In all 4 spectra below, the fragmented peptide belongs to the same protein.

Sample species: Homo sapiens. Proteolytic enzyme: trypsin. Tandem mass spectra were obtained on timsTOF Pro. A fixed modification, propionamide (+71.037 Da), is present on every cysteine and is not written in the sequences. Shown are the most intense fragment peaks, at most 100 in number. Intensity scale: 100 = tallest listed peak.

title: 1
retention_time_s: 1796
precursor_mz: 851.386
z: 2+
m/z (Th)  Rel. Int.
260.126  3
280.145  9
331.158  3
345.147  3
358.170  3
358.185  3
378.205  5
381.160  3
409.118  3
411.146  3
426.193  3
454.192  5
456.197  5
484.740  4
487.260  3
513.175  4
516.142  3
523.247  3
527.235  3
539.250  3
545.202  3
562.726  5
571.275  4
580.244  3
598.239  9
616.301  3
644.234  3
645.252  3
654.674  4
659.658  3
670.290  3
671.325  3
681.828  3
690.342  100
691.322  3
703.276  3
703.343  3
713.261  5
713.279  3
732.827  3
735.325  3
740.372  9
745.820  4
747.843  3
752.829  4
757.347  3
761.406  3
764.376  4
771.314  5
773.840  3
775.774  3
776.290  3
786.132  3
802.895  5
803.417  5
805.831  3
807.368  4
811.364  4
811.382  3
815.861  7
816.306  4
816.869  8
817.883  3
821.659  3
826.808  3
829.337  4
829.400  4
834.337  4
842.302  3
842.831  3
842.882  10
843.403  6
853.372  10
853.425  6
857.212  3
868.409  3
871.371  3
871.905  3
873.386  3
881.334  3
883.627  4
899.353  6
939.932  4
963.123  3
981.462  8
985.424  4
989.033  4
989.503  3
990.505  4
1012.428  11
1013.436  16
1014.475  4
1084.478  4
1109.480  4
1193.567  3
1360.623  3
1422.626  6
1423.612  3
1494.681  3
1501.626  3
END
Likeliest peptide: AHACGSDWIPAGSSGSK - confident, 99%
Ion assignments: [(378.205, "y4"), (690.342, "y8"), (803.417, "y9"), (989.503, "y10"), (1422.626, "y14"), (815.861, "y16++"), (280.145, "b3"), (454.192, "b4"), (598.239, "b6"), (713.261, "b7"), (899.353, "b8"), (1012.428, "b9"), (1109.480, "b10"), (807.368, "y16-NH3++"), (881.334, "b8-H2O"), (426.193, "a4"), (842.882, "prec-NH3++")]

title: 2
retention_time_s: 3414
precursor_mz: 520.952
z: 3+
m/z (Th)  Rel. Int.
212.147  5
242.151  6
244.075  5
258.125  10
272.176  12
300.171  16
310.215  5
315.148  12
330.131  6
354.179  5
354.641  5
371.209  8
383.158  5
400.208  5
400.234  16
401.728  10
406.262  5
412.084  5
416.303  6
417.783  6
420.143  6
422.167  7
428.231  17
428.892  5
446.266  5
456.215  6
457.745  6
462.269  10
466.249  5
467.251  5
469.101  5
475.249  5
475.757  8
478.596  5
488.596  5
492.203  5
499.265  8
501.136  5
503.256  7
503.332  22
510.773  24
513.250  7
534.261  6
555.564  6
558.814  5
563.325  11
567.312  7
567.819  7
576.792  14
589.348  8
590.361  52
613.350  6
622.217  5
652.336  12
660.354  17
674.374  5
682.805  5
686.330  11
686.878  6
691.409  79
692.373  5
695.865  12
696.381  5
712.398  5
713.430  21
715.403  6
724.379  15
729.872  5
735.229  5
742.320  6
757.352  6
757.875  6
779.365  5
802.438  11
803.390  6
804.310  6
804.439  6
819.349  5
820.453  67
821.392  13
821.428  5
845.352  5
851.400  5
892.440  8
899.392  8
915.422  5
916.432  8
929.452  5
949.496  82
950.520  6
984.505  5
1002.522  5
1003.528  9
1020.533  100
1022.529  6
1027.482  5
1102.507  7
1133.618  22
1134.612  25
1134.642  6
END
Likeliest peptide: LGAWLAEETSSLRK - confident, 99%
Ion assignments: [(416.303, "y3"), (503.332, "y4"), (590.361, "y5"), (691.409, "y6"), (820.453, "y7"), (949.496, "y8"), (475.249, "y8++"), (1020.533, "y9"), (510.773, "y9++"), (1133.618, "y10"), (567.312, "y10++"), (660.354, "y11++"), (695.865, "y12++"), (724.379, "y13++"), (242.151, "b3"), (428.231, "b4"), (674.374, "y6-NH3"), (802.438, "y7-H2O"), (401.728, "y7-H2O++"), (466.249, "y8-H2O++"), (1002.522, "y9-H2O"), (686.878, "y12-H2O++"), (400.234, "a4"), (258.125, "AW internal"), (272.176, "WL-CO internal"), (300.171, "WL internal"), (315.148, "GAW internal"), (330.131, "AEE internal"), (371.209, "AWL internal"), (1134.612, "y10 isotope")]

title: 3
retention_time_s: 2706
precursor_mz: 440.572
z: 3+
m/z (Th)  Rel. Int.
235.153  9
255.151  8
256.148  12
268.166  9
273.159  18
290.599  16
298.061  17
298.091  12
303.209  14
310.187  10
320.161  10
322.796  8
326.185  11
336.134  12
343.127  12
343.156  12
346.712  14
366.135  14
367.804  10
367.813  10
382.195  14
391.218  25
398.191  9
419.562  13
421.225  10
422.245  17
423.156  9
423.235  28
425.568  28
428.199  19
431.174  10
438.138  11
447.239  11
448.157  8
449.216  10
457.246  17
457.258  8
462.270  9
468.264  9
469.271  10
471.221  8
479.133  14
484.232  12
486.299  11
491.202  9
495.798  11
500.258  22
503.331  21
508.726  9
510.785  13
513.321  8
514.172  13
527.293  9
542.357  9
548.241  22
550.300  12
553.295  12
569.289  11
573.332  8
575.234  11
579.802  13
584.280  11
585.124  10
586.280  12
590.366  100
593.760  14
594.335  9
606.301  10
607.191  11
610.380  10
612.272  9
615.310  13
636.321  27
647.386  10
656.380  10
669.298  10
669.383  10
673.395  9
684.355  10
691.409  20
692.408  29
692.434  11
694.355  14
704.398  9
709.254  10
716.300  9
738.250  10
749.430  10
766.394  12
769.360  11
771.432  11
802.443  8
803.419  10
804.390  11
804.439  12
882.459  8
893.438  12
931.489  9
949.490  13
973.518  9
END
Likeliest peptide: WLAEETSSLRK - confident, 99%
Ion assignments: [(303.209, "y2"), (503.331, "y4"), (590.366, "y5"), (691.409, "y6"), (949.490, "y8"), (500.258, "b4"), (486.299, "y4-NH3"), (573.332, "y5-NH3"), (673.395, "y6-H2O"), (802.443, "y7-H2O"), (803.419, "y7-NH3"), (931.489, "y8-H2O")]

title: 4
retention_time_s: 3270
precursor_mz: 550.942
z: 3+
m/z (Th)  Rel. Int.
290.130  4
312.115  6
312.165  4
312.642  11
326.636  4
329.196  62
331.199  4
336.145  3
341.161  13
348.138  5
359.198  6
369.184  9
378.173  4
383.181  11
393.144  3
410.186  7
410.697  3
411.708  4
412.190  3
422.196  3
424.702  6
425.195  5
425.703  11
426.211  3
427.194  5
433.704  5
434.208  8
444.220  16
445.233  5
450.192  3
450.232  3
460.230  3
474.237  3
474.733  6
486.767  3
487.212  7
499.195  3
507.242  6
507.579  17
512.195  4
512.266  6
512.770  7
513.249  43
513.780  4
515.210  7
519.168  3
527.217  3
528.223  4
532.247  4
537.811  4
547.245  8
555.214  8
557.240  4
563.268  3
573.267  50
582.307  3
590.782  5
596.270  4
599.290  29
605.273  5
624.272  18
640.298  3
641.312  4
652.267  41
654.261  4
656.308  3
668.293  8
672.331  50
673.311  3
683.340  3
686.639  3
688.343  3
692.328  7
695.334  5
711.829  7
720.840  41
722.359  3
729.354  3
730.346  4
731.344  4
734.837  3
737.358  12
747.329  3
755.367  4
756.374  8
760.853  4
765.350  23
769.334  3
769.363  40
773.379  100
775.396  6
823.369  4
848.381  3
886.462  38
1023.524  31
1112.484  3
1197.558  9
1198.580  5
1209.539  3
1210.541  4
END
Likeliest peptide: LPGWCHLTVEDGPR - confident, 99%
Ion assignments: [(329.196, "y3"), (444.220, "y4"), (573.267, "y5"), (672.331, "y6"), (773.379, "y7"), (886.462, "y8"), (1023.524, "y9"), (512.266, "y9++"), (1197.558, "y10"), (599.290, "y10++"), (692.328, "y11++"), (720.840, "y12++"), (769.363, "y13++"), (513.249, "y13+++"), (765.350, "b6"), (383.181, "b6++"), (312.165, "y3-NH3"), (426.211, "y4-H2O"), (427.194, "y4-NH3"), (755.367, "y7-H2O"), (590.782, "y10-NH3++"), (711.829, "y12-H2O++"), (760.853, "y13-NH3++"), (737.358, "a6"), (312.115, "CH internal"), (341.161, "PGW internal"), (425.195, "CHL internal"), (515.210, "PGWC internal"), (555.214, "GWCH internal"), (652.267, "PGWCH internal"), (512.770, "y9++ isotope")]

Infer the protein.
Neurochondrin (NCDN, Q9UBB6).

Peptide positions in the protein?
AHACGSDWIPAGSSGSK (289-305), LGAWLAEETSSLRK (399-412), WLAEETSSLRK (402-412), LPGWCHLTVEDGPR (465-478).

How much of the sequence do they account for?
Sequence coverage is 6% (45 of 729 residues).